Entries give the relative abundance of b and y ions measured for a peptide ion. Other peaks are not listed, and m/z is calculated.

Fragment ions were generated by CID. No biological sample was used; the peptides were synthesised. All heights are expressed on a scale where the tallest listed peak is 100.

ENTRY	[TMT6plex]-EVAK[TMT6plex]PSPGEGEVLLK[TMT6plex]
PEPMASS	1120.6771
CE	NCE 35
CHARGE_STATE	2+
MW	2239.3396
359.213 = 5 (b1)
376.276 = 12 (y1)
458.281 = 7 (b2)
489.360 = 11 (y2)
529.318 = 10 (b3)
584.361 = 1 (b7(2+))
602.444 = 14 (y3)
677.393 = 4 (b9(2+))
701.512 = 10 (y4)
705.903 = 1 (b10(2+))
770.425 = 8 (b11(2+))
819.959 = 10 (b12(2+))
830.555 = 2 (y5)
856.522 = 9 (y12(2+))
876.501 = 20 (b13(2+))
886.576 = 93 (b4)
887.576 = 46 (y6)
892.040 = 12 (y13(2+))
933.043 = 12 (b14(2+))
941.574 = 23 (y14(2+))
983.629 = 4 (b5)
1016.619 = 3 (y7)
1070.661 = 15 (b6)
1073.640 = 3 (y8)
1167.714 = 1 (b7)
1170.693 = 28 (y9)
1224.735 = 2 (b8)
1257.725 = 5 (y10)
1353.778 = 17 (b9)
1354.778 = 100 (y11)
1410.799 = 2 (b10)
1539.842 = 8 (b11)
1638.910 = 7 (b12)
1712.036 = 4 (y12)
1751.994 = 7 (b13)
1783.073 = 4 (y13)
1865.078 = 9 (b14)
1882.141 = 3 (y14)

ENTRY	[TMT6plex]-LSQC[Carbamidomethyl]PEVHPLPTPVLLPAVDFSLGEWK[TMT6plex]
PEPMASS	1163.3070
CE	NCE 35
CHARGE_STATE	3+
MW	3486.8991
343.254 = 2 (b1)
376.276 = 6 (y1)
430.286 = 2 (b2)
558.345 = 5 (b3)
562.355 = 6 (y2)
590.803 = 20 (b8(2+))
605.819 = 2 (y8(2+))
639.329 = 7 (b9(2+))
655.353 = 1 (y9(2+))
691.398 = 4 (y3)
695.871 = 16 (b10(2+))
718.376 = 14 (b4)
739.398 = 5 (y11(2+))
744.398 = 2 (b11(2+))
748.419 = 12 (y4)
794.921 = 11 (b12(2+))
795.940 = 3 (y12(2+))
815.428 = 2 (b5)
843.448 = 3 (b13(2+))
852.482 = 1 (y13(2+))
861.503 = 5 (y5)
892.982 = 41 (b14(2+))
902.016 = 2 (y14(2+))
944.471 = 25 (b6)
948.535 = 14 (y6)
949.524 = 57 (b15(2+))
950.543 = 14 (y15(2+))
1006.066 = 100 (b16(2+))
1043.539 = 28 (b7)
1049.593 = 7 (y17(2+))
1054.592 = 6 (b17(2+))
1090.111 = 29 (b18(2+))
1095.604 = 22 (y7)
1106.135 = 3 (y18(2+))
1139.645 = 10 (b19(2+))
1154.661 = 1 (y19(2+))
1180.598 = 30 (b8)
1197.159 = 17 (b20(2+))
1210.631 = 16 (y8)
1270.693 = 3 (b21(2+))
1272.725 = 9 (y21(2+))
1277.651 = 2 (b9)
1309.699 = 8 (y9)
1314.209 = 5 (b22(2+))
1337.246 = 1 (y22(2+))
1370.751 = 1 (b23(2+))
1380.736 = 5 (y10)
1385.773 = 5 (y23(2+))
1390.735 = 16 (b10)
1399.262 = 2 (b24(2+))
1463.783 = 10 (b25(2+))
1465.788 = 2 (y24(2+))
1477.789 = 81 (y11)
1487.788 = 2 (b11)
1529.817 = 2 (y25(2+))
1556.823 = 7 (b26(2+))
1573.333 = 4 (y26(2+))
1588.835 = 2 (b12)
1590.873 = 12 (y12)
1703.957 = 7 (y13)
1898.041 = 1 (b15)
1900.078 = 7 (y15)

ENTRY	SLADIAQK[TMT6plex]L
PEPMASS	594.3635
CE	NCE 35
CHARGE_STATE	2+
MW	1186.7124
201.123 = 2 (b2)
272.160 = 2 (b3)
344.731 = 25 (y4(2+))
387.187 = 7 (b4)
401.273 = 3 (y5(2+))
458.787 = 17 (y6(2+))
489.360 = 41 (y2)
494.305 = 11 (y7(2+))
500.271 = 17 (b5)
528.816 = 100 (b8(2+))
550.847 = 11 (y8(2+))
571.309 = 39 (b6)
617.418 = 28 (y3)
688.456 = 36 (y4)
699.367 = 10 (b7)
801.540 = 8 (y5)
916.567 = 5 (y6)
987.604 = 2 (y7)

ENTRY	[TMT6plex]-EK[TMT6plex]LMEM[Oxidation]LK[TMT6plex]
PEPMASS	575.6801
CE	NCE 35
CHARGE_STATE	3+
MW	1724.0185
358.739 = 9 (b2(2+))
359.213 = 15 (b1)
376.276 = 30 (y1)
415.281 = 44 (b3(2+))
480.801 = 59 (b4(2+))
489.360 = 23 (y2)
505.285 = 4 (y6(2+))
545.323 = 100 (b5(2+))
618.840 = 16 (b6(2+))
636.395 = 17 (y3)
675.382 = 24 (b7(2+))
683.914 = 22 (y7(2+))
716.471 = 22 (b2)
765.438 = 10 (y4)
829.555 = 4 (b3)
896.478 = 7 (y5)
960.595 = 2 (b4)
1009.562 = 3 (y6)

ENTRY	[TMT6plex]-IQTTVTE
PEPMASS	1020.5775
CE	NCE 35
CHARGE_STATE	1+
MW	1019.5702
343.254 = 8 (b1)
471.313 = 21 (b2)
572.361 = 21 (b3)
673.408 = 62 (b4)
678.330 = 2 (y6)
772.477 = 100 (b5)
873.524 = 58 (b6)

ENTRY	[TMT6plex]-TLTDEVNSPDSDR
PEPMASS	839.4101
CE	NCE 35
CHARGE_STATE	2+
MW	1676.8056
331.218 = 13 (b1)
377.178 = 45 (y3)
444.302 = 13 (b2)
445.204 = 2 (y8(2+))
492.205 = 2 (y4)
545.350 = 9 (b3)
589.258 = 12 (y5)
617.763 = 2 (y11(2+))
660.377 = 100 (b4)
676.290 = 12 (y6)
789.419 = 35 (b5)
790.333 = 25 (y7)
888.488 = 24 (b6)
889.401 = 32 (y8)
1002.531 = 25 (b7)
1018.444 = 77 (y9)
1089.562 = 23 (b8)
1133.471 = 14 (y10)
1234.518 = 18 (y11)
1301.642 = 44 (b10)
1347.602 = 14 (y12)
1388.674 = 1 (b11)
1503.701 = 23 (b12)